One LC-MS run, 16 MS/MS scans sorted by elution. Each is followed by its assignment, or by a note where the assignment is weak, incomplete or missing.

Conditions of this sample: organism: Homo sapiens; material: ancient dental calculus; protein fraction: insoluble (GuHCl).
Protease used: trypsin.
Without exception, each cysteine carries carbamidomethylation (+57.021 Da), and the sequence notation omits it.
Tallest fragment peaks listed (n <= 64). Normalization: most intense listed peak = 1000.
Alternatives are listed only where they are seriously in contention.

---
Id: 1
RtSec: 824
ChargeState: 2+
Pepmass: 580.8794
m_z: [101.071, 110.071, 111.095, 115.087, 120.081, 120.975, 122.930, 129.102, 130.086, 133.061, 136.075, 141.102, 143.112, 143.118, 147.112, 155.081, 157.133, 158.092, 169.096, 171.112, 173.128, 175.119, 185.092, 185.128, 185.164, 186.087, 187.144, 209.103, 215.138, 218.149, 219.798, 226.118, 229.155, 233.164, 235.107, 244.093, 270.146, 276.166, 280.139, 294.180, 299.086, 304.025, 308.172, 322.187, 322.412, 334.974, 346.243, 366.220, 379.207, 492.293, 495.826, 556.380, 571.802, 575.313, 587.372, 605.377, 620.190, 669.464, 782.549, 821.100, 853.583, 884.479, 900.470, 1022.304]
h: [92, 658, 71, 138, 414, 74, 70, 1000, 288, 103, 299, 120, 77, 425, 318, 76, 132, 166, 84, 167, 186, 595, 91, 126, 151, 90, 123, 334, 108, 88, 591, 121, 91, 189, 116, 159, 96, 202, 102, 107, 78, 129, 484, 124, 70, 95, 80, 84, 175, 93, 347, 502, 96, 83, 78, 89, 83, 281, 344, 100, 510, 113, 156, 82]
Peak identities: immonium H at 110.071, y(1)-H2O at 129.102, y(1)-NH3 at 130.086, a(2) at 143.118, y(1) at 147.112, b(2) at 171.112, internal AHA at 280.139, b(3) at 308.172, internal HAI at 322.187, y(3) at 346.243, b(4) at 379.207, b(5) at 492.293, y(9)^2 at 495.826, y(5) at 556.380, b(6)-H2O at 587.372, b(6) at 605.377, y(6) at 669.464, y(7) at 782.549, y(8) at 853.583
Best hit: VAHAILPIK(me)GK - 0.65

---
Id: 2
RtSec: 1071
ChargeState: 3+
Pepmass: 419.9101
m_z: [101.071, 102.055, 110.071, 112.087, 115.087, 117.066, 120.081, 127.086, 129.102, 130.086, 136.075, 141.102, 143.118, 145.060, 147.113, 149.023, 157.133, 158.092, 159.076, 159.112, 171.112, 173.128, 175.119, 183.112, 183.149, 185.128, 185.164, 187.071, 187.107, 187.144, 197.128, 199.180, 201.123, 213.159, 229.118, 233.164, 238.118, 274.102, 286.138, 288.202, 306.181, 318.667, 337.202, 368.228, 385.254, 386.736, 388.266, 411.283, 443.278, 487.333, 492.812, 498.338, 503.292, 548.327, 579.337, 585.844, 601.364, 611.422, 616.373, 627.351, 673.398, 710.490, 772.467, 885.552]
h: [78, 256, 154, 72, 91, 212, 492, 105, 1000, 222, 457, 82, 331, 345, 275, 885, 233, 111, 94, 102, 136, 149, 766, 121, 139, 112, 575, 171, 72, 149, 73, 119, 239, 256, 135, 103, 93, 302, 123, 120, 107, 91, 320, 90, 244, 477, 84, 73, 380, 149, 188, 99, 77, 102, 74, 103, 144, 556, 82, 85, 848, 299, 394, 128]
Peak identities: immonium E at 102.055, immonium R-NH3 at 112.087, a(2) at 117.066, b(2) at 145.060, y(1)-NH3 at 158.092, y(1) at 175.119, b(3) at 274.102, internal GEV at 286.138, y(6)^2 at 337.202, y(7)^2 at 386.736, y(3) at 388.266, y(8)^2 at 443.278, y(4) at 487.333, y(9)^2 at 492.812, y(10)-H2O^2 at 548.327, y(11)^2 at 585.844, y(5) at 616.373, y(6) at 673.398, y(7) at 772.467, y(8) at 885.552
Best hit: SGEVLVGEVAK(me)R - 0.90
Molecular formula: C54H96N16O18 | Calculated mass: 1256.7089 Da | Share of listed intensity explained: 37% | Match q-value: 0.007

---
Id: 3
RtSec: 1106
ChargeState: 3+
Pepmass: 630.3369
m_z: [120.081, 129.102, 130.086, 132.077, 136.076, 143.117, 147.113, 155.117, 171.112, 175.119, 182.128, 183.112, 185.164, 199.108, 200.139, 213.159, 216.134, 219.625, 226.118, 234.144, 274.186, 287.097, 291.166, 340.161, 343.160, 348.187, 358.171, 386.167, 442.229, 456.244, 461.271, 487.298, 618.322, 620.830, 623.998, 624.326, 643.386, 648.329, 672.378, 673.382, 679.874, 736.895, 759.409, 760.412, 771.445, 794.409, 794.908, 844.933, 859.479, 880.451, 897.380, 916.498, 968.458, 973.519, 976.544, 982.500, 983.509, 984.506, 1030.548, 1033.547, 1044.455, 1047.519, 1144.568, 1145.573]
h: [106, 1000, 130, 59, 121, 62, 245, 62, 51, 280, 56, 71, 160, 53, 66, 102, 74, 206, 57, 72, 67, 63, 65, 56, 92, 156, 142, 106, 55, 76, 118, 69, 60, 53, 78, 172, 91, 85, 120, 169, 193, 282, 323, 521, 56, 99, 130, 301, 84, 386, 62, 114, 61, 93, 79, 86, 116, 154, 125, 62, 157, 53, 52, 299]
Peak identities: y(1)-H2O at 129.102, y(1)-NH3 at 130.086, immonium Y at 136.076, y(1) at 147.113, b(2)-H2O at 182.128, b(2)-NH3 at 183.112, b(2) at 200.139, y(2)-H2O at 216.134, y(2) at 234.144, y(3) at 291.166, y(4) at 348.187, y(5) at 461.271, precursor-H2O^3 at 623.998, precursor-NH3^3 at 624.326, y(13)^2 at 679.874, y(14)^2 at 736.895, y(15)^2 at 794.409, y(15)^2+i at 794.908, y(16)^2 at 844.933, y(17)^2 at 880.451, y(10) at 976.544
Best hit: KATDNPERPYGVVLGGSK isolated at M+1 - 0.99
Molecular formula: C82H134N24O27 | Calculated mass: 1886.9850 Da | Share of listed intensity explained: 44% | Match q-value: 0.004

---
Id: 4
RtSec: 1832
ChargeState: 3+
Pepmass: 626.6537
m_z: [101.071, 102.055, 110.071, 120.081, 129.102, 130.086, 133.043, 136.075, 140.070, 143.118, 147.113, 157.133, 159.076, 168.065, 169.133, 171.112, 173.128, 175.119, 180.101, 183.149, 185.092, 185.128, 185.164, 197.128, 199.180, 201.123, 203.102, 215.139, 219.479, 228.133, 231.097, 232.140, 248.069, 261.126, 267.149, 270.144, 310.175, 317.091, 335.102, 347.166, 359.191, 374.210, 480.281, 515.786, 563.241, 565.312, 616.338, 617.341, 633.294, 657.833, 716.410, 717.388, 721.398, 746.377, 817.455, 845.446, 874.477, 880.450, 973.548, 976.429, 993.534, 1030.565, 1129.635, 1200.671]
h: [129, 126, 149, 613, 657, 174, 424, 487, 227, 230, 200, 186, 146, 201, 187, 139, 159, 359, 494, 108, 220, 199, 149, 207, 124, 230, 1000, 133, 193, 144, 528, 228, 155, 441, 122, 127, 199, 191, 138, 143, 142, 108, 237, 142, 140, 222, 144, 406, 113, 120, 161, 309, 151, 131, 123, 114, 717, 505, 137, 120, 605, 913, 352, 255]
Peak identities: immonium F at 120.081, y(1) at 175.119, y(2) at 232.140, y(3) at 347.166, b(5) at 563.241
Best hit: SDFNVPLKDGKITDDGR isolated at M+1 - 0.40

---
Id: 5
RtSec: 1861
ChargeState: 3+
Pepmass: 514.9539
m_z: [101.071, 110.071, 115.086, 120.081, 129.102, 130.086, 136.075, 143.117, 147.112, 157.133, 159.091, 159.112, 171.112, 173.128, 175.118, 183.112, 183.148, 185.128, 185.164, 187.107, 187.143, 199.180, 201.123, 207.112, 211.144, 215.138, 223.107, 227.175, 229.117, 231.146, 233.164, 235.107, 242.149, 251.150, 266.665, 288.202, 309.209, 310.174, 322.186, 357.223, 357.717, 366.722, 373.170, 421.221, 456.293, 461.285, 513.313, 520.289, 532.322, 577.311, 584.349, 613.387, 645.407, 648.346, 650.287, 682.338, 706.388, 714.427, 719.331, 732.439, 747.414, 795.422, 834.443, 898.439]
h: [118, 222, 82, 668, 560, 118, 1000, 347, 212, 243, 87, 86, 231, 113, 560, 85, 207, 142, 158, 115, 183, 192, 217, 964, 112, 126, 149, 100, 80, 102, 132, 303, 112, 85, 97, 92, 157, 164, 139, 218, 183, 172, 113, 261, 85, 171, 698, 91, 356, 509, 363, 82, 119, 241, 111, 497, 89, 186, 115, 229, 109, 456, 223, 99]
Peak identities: immonium H at 110.071, immonium Y at 136.075, y(1) at 175.118, a(2) at 183.148, b(2) at 211.144, b(4)^2 at 231.146, b(5)^2 at 266.665, internal LHA at 322.186, y(3)-CH4SO at 357.223, b(7)-H2O^2 at 357.717, b(7)^2 at 366.722, y(3) at 421.221, y(4)-CH4SO at 456.293, b(4) at 461.285, y(5)-CH4SO at 513.313, y(4) at 520.289, b(5) at 532.322, y(5) at 577.311, y(6)-CH4SO at 584.349, b(6) at 645.407, y(6) at 648.346, b(7)-H2O at 714.427, b(7) at 732.439, y(7)-CH4SO at 747.414, y(8)-CH4SO at 834.443, y(8) at 898.439
Best hit: PILHAISYAGVVM(ox)R - 0.99
Molecular formula: C70H115N19O18S | Calculated mass: 1541.8388 Da | Share of listed intensity explained: 46% | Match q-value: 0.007

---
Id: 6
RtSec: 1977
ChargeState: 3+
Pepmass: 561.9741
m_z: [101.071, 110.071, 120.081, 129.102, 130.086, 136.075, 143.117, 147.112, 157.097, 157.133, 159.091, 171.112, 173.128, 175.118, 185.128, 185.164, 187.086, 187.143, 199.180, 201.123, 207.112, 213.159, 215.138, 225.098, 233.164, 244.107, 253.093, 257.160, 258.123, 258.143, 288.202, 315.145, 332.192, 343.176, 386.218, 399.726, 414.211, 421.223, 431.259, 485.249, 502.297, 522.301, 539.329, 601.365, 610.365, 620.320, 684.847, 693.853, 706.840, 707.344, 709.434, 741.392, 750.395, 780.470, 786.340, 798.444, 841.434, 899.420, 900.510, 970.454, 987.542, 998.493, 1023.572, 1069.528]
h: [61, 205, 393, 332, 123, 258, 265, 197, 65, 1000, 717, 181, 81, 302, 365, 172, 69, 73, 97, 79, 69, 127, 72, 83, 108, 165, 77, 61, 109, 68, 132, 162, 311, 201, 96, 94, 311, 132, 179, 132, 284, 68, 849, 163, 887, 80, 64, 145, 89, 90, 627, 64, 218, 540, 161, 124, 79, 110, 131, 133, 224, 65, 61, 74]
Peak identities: immonium Q at 101.071, immonium H at 110.071, immonium F at 120.081, y(1)-H2O at 129.102, y(1)-NH3 at 130.086, y(1) at 147.112, a(2) at 157.133, b(2) at 185.128, y(2)-H2O at 257.160, y(2)-NH3 at 258.143, y(3) at 332.192, y(4) at 431.259, y(5) at 502.297, y(6) at 601.365, y(12)^2 at 620.320, y(13)-H2O^2 at 684.847, y(13)^2 at 693.853, y(14)-H2O^2 at 741.392, y(14)^2 at 750.395, y(9) at 900.510, b(9) at 970.454, y(10) at 987.542
Best hit: AIIFN(deam)HSGEIVAVGQK - 0.95
Molecular formula: C76H122N20O23 | Calculated mass: 1682.8992 Da | Share of listed intensity explained: 37% | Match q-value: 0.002

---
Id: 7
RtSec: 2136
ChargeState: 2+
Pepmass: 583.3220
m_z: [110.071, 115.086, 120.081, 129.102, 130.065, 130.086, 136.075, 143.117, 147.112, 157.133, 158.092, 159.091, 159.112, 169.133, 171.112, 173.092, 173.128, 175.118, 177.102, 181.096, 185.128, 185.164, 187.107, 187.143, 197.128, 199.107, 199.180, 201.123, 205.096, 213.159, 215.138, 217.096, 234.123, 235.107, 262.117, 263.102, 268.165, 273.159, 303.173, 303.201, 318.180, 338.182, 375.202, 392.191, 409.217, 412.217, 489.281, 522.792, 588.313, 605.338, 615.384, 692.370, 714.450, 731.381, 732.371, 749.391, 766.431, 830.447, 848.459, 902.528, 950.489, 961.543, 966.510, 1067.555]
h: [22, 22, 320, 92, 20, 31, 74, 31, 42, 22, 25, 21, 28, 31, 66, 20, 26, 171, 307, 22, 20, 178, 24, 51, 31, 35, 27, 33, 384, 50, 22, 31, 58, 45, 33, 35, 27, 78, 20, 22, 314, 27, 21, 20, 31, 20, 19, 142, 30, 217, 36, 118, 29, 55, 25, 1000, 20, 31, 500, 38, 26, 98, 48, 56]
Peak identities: immonium F at 120.081, y(1)-NH3 at 158.092, y(1) at 175.118, a(2) at 235.107, b(2) at 263.102, y(5) at 615.384, y(6) at 714.450, y(8) at 902.528
Best hit: FDSTVEVVLR isolated at M+1 - 0.35

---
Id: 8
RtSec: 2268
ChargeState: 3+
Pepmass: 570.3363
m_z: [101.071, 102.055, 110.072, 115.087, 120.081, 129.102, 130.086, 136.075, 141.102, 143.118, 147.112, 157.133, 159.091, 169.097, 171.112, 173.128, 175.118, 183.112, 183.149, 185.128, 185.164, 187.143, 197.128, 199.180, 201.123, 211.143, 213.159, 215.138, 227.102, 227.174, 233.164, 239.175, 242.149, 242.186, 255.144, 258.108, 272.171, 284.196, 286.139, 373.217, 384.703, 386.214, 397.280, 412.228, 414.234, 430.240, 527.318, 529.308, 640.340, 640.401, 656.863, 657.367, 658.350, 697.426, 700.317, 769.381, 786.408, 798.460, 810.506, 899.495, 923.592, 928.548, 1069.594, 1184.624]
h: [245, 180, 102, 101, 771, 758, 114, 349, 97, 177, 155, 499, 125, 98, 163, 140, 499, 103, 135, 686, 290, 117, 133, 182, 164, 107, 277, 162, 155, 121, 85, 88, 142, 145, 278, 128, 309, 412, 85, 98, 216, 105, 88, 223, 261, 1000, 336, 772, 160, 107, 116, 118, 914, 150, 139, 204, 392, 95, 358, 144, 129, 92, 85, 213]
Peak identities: immonium Q at 101.071, internal AV-CO at 143.118, a(2) at 157.133, internal AV at 171.112, y(1) at 175.118, b(2) at 185.128, internal VL-CO at 185.164, internal LL-CO at 199.180, internal VL at 213.159, internal LL at 227.174, internal LQ at 242.149, internal LK at 242.186, y(2)-NH3 at 255.144, internal QQ(deam) at 258.108, y(2) at 272.171, b(3) at 284.196, internal DGL at 286.139, y(3) at 373.217, y(7)-H2O^2 at 384.703, b(4) at 397.280, y(4)-H2O at 412.228, internal LKDG at 414.234, y(4) at 430.240, y(5) at 529.308, y(6)-H2O at 640.340, b(6) at 640.401, y(12)^2 at 656.863, y(12)^2+i at 657.367, y(6) at 658.350, b(7) at 697.426, y(7)-NH3 at 769.381, y(7) at 786.408, y(15)^2 at 798.460, b(8) at 810.506, y(8) at 899.495, b(9) at 923.592, y(10) at 1069.594, y(11) at 1184.624
Best hit: IAVLKDGLLQQ(deam)VGTPR - 0.85; alternatively IAVLKDGLLQ(deam)QVGTPR - 0.10
Molecular formula: C76H133N21O23 | Calculated mass: 1707.9883 Da | Share of listed intensity explained: 68% | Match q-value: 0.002

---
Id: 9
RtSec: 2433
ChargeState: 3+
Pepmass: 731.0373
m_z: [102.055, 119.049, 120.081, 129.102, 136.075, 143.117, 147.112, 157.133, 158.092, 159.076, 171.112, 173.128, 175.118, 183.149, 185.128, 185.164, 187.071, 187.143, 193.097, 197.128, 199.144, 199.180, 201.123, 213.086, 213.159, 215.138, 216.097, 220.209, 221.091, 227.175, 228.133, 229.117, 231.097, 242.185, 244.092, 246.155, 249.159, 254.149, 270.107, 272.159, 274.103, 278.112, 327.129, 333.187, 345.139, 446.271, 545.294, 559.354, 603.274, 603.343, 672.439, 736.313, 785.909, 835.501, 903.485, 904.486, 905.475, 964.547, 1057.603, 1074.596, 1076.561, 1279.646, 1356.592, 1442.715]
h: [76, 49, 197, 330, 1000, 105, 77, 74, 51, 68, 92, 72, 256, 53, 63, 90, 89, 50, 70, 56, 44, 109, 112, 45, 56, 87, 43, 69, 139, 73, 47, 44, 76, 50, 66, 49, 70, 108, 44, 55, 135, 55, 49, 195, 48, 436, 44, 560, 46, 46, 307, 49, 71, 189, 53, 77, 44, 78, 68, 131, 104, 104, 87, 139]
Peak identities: none
Best hit: unidentified

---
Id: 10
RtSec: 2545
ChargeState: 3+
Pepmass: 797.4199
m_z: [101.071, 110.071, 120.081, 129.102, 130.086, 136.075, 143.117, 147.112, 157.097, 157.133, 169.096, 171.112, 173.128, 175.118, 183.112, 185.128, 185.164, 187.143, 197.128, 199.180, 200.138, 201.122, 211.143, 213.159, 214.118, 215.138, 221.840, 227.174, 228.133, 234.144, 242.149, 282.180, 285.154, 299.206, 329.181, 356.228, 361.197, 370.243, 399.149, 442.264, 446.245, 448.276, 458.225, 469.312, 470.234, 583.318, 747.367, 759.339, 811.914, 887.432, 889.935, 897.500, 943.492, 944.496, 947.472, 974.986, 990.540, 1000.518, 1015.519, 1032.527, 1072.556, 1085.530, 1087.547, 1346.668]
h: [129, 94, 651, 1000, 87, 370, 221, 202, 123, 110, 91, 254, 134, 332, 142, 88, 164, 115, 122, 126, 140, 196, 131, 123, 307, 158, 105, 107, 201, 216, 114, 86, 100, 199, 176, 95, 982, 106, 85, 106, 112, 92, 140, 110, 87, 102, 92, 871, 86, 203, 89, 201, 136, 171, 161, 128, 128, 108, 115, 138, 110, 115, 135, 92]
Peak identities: immonium F at 120.081, b(2)-NH3 at 169.096, y(1) at 175.118, b(3) at 329.181, y(2) at 361.197, internal PGED at 399.149, b(4) at 442.264, y(13)^2 at 747.367, y(6) at 759.339, y(7) at 887.432, y(16)^2 at 889.935, b(9) at 897.500, y(18)^2 at 974.986, y(8) at 1000.518, b(20)^2 at 1015.519, y(9) at 1087.547, y(12) at 1346.668
Best hit: KGE(me)LGIEGVFASTSLKPGEDWR - 0.45; alternatively K(me)GELGIEGVFASTSLKPGEDWR - 0.40

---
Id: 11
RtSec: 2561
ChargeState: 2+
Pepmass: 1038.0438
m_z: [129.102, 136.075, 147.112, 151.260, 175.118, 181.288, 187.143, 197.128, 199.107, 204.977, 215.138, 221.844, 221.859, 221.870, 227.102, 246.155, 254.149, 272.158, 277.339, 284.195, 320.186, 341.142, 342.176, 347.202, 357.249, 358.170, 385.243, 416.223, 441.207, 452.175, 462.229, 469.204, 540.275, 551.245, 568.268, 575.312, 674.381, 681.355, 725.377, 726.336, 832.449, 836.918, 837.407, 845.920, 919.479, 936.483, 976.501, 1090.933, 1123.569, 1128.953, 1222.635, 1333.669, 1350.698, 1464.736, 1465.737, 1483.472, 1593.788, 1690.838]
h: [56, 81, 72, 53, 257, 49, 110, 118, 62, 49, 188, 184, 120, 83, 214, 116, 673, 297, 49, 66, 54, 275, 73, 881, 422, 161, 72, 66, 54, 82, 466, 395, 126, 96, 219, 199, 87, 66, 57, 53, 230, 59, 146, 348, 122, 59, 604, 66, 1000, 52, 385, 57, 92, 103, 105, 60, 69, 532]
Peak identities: none
Best hit: no confident match

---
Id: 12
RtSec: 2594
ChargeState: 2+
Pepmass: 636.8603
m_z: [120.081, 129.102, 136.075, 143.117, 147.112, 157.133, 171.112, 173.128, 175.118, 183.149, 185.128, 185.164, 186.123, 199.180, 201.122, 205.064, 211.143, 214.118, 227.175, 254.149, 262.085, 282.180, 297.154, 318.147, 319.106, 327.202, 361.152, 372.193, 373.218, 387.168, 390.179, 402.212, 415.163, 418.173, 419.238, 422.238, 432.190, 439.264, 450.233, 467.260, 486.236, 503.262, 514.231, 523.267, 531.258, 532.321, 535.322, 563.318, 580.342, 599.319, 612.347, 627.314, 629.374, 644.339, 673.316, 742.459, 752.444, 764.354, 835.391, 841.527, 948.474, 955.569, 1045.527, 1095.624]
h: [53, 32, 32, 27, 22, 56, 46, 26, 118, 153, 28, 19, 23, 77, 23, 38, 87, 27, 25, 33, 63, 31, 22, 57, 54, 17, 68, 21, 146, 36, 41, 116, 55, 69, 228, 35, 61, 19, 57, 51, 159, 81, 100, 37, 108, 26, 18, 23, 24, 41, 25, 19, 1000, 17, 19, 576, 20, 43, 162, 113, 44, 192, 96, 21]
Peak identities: none
Best hit: unassigned

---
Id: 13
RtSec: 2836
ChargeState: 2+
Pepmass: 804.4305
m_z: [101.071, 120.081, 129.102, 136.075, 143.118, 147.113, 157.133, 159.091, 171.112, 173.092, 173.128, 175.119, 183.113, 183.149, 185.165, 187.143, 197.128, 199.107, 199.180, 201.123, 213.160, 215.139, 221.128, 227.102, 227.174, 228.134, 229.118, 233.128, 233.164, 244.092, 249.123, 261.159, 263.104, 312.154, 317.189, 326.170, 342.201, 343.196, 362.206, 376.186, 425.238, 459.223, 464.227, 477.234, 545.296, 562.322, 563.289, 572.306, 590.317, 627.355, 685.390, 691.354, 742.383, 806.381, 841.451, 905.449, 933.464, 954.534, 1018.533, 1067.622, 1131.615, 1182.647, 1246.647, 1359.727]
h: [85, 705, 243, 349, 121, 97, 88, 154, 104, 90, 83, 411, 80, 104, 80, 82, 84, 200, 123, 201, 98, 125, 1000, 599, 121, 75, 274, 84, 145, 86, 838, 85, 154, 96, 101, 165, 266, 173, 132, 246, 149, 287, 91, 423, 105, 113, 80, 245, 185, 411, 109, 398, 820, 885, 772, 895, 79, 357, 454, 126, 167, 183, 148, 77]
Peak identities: none
Best hit: unknown

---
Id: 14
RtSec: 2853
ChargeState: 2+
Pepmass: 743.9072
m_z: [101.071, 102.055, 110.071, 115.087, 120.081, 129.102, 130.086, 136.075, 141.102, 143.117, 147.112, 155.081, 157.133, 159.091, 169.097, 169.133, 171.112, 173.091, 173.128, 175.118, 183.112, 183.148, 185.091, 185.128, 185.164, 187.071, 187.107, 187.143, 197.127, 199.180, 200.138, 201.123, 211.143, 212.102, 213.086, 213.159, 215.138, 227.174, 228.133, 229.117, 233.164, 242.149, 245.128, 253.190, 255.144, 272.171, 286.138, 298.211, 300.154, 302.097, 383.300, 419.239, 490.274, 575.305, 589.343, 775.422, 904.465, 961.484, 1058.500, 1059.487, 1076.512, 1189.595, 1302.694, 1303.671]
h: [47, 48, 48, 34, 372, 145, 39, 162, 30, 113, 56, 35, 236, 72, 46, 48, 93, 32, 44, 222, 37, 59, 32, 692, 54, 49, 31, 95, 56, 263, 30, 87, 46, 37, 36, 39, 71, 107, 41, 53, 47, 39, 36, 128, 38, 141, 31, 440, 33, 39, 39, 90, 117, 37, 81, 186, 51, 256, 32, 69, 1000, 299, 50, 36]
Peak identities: immonium F at 120.081, internal VA-CO at 143.117, a(2) at 157.133, immonium W at 159.091, internal VA at 171.112, y(1) at 175.118, b(2) at 185.128, internal GQ(deam) at 187.071, internal LI-CO at 199.180, internal ID-CO at 201.123, internal LI at 227.174, internal ID at 229.117, internal FP at 245.128, y(2)-NH3 at 255.144, y(2) at 272.171, internal IDG at 286.138, b(3) at 298.211, internal DGQ(deam) at 302.097, y(3) at 419.239, y(4) at 490.274, y(5) at 589.343, y(6) at 775.422, y(7) at 904.465, y(8) at 961.484, y(9)-H2O at 1058.500, y(9)-NH3 at 1059.487, y(9) at 1076.512, y(10) at 1189.595
Best hit: LALIDGQ(deam)WVAFPR - 0.99
Molecular formula: C71H107N17O18 | Calculated mass: 1485.7980 Da | Share of listed intensity explained: 74% | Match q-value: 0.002

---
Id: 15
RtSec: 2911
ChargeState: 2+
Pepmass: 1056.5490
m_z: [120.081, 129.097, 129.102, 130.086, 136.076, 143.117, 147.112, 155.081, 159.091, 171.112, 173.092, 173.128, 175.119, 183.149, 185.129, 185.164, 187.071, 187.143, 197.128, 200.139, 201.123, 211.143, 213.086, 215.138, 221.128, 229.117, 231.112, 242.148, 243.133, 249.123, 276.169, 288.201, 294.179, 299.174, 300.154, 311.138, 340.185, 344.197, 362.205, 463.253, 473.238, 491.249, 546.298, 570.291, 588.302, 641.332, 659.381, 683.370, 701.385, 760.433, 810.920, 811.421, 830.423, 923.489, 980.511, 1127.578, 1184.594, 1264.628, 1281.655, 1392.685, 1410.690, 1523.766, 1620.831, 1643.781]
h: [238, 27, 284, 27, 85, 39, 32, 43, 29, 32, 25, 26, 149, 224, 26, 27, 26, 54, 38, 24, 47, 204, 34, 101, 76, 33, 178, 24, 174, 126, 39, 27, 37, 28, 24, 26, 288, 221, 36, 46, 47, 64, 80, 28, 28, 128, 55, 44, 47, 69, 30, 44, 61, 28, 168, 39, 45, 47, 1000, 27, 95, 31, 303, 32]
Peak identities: immonium F at 120.081, immonium Y at 136.076, internal LG-CO at 143.117, internal PG at 155.081, internal LG at 171.112, internal SL-CO at 173.128, y(1) at 175.119, internal PL-CO at 183.149, internal TL-CO at 187.143, internal TL-H2O at 197.128, internal SL at 201.123, internal PL at 211.143, internal TL at 215.138, a(2) at 221.128, b(2)-H2O at 231.112, internal LE at 243.133, b(2) at 249.123, y(2) at 288.201, internal LEP at 340.185, b(3)-H2O at 344.197, b(3) at 362.205, a(4) at 463.253, b(4)-H2O at 473.238, b(4) at 491.249, y(5) at 546.298, b(5)-H2O at 570.291, b(5) at 588.302, y(12)^2 at 641.332, y(6) at 659.381, b(6)-H2O at 683.370, b(6) at 701.385, y(7) at 760.433, y(15)^2 at 810.920, y(15)^2+i at 811.421, b(7) at 830.423, y(8) at 923.489, y(9) at 980.511, y(10) at 1127.578, y(11) at 1184.594, y(12)-NH3 at 1264.628, y(12) at 1281.655, y(13)-H2O at 1392.685, y(13) at 1410.690, y(14) at 1523.766, y(15) at 1620.831
Best hit: FTLEPLEPGFGYTLGNSLR isolated at M+1 - 0.99
Molecular formula: C98H147N23O29 | Calculated mass: 2110.0735 Da | Share of listed intensity explained: 86% | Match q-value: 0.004

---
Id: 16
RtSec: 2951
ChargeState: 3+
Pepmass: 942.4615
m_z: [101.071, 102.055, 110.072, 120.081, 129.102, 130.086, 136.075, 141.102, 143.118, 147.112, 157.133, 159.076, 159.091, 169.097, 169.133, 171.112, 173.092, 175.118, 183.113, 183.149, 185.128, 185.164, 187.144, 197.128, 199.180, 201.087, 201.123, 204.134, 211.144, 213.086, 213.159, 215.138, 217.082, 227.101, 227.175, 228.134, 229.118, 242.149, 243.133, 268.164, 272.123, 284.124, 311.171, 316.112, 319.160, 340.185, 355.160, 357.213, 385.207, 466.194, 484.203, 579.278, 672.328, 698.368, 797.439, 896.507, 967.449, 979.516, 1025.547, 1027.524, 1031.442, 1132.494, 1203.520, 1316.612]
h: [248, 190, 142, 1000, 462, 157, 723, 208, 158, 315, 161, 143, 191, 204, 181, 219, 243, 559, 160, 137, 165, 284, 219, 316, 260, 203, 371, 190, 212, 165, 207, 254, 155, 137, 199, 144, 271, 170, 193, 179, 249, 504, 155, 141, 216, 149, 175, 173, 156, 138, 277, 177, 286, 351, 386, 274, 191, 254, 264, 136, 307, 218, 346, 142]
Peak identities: a(1) at 102.055, immonium F at 120.081, y(1)-H2O at 129.102, y(1)-NH3 at 130.086, y(1) at 147.112, b(2)-H2O at 213.086, b(21)^2 at 967.449, y(11) at 979.516
Best hit: ETRGSGSAGGETIVFGPDAGSSVGTGSSGLK - 0.10; alternatively AVDDLAERGVM(ox)AMVEPFISRWSDGR isolated at M+2 - 0.05; alternatively AVDDLAERGVMAM(ox)VEPFISRWSDGR isolated at M+2 - 0.05